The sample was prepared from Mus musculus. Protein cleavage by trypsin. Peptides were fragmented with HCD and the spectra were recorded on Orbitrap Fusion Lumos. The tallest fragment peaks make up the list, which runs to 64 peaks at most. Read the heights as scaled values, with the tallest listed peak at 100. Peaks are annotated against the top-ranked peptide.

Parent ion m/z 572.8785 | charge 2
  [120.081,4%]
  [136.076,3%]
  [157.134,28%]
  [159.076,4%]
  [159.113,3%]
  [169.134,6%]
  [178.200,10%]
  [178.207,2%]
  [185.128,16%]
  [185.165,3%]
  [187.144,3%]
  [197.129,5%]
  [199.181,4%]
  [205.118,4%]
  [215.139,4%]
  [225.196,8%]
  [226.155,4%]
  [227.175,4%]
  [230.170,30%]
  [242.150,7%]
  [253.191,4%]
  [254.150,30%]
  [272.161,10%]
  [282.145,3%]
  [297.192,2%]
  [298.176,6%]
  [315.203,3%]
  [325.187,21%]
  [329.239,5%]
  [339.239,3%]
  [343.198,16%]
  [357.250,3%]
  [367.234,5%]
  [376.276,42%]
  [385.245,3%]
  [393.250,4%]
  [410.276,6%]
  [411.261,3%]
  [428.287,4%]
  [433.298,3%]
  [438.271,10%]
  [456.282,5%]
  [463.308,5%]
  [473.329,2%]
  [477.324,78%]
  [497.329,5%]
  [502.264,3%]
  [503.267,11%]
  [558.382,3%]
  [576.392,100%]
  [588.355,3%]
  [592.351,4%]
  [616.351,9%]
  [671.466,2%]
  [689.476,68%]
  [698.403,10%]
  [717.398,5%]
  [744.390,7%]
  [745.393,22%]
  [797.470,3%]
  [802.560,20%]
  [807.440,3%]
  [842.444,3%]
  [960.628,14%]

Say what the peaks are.
m/z 376.28: y1 +K[+229.1629]
m/z 477.32: y2 +T
m/z 576.39: y3 +V
m/z 689.48: y4 +I
m/z 802.56: y5 +L
m/z 960.63: y7 +GT
m/z 185.13: b2 +AI
m/z 242.15: b3 +G
m/z 343.20: b4 +T
m/z 456.28: b5 +L
m/z 558.38: y3-H2O
m/z 671.47: y4-H2O
m/z 325.19: b4-H2O
m/z 438.27: b5-H2O
m/z 157.13: a2
m/z 315.20: a4
m/z 428.29: a5
m/z 159.08: GT internal
m/z 187.14: TL-CO internal
m/z 197.13: TL-H2O internal
m/z 199.18: LI-CO internal
m/z 215.14: TL internal
m/z 227.18: LI internal
m/z 254.15: IGT-H2O internal
m/z 272.16: IGT internal
m/z 385.25: IGTL internal
m/z 230.17: tag ion

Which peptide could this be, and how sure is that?
AIGTLIVTK[+229.1629]
Certainty: firm, 99%

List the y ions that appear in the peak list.
y1, y2, y3, y4, y5 and y7.

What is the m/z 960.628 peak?
The m/z 960.628 peak is y7, meaning the last 7 residues (GTLIVTK), charge 1+.